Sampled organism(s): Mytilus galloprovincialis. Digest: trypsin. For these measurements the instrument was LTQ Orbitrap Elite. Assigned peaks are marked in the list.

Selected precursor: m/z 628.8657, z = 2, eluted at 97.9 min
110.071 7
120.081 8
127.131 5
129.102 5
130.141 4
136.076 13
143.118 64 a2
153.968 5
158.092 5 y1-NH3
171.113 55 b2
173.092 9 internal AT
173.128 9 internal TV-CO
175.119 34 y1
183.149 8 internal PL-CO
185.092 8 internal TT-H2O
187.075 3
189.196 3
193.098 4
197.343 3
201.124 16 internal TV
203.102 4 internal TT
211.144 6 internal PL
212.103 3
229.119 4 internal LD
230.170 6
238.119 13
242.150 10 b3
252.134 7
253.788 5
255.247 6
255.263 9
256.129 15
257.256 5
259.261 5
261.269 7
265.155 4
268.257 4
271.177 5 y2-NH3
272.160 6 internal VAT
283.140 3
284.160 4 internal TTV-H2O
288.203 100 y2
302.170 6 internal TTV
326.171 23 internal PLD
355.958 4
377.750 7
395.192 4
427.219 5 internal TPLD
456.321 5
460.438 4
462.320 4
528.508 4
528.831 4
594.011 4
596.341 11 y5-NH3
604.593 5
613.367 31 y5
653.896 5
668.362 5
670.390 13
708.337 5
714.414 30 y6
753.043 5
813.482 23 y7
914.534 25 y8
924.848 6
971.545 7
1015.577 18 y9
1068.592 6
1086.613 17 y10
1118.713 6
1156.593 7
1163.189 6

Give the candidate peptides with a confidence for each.
  AVATTVTPLDLR | confident